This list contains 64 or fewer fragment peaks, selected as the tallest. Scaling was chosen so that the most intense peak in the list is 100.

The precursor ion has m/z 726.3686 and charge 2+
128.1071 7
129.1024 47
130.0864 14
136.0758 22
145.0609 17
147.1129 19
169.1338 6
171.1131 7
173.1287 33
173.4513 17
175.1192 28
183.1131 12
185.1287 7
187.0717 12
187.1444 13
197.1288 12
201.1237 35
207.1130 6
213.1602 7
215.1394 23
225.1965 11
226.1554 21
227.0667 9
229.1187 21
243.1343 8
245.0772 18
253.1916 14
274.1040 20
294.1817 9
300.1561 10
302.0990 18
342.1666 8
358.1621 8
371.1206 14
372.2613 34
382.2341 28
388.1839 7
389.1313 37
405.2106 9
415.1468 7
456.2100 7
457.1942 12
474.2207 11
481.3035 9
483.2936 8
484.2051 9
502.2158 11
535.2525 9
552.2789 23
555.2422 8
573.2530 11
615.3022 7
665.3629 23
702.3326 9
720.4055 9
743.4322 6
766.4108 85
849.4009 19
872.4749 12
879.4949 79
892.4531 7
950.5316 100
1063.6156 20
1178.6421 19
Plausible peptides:
  SGEDLAITIFTER (probable)
Mods: none; Formula: C63H102N16O23; Mass error: -5.3 ppm; Share of listed intensity explained: 62%; Backbone bonds with an ion: 10 of 12; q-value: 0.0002; Protein match: ATP--cob(I)alamin adenosyltransferase (HMPREF0397_1337, D5RDQ2); Protein positions: 607-619; Protein's organism: Fusobacterium nucleatum; Neutral mass: 1450.723 Da; Order taken from the database: S1-G2, T11-E12
Explained peaks: 950.5316 -> y8, 766.4108 -> y6, 879.4949 -> y7, 389.1313 -> b4, 201.1237 -> int. DL-CO, 175.1192 -> y1, 215.1394 -> int. IT, 665.3629 -> y5, 552.2789 -> y4, 229.1187 -> int. DL, 274.1040 -> b3, 1063.6156 -> y9, 1178.6421 -> y10, 245.0772 -> int. ED, 302.0990 -> int. GED, 145.0609 -> b2, 371.1206 -> b4-H2O, 187.1444 -> int. IT-CO, 187.0717 -> int. GE, 197.1288 -> int. IT-H2O, 573.2530 -> b6, 474.2207 -> a5, 502.2158 -> b5, 300.1561 -> int. DLA, 405.2106 -> y3, 535.2525 -> y4-NH3, 227.0667 -> int. ED-H2O, 484.2051 -> b5-H2O, 555.2422 -> b6-H2O, 358.1621 -> int. EDL, 185.1287 -> int. LA, 388.1839 -> y3-NH3

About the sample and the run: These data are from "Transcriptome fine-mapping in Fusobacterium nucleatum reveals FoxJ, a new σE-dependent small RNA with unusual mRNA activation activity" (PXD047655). Origin (species): Fusobacterium nucleatum subsp. nucleatum ATCC 23726. Experimental condition: strain: ATCC 23726; material: cells; genome: NZ_CP028109.1. The peptides result from digestion with trypsin. MS2 spectra: HCD, acquired on Orbitrap Fusion.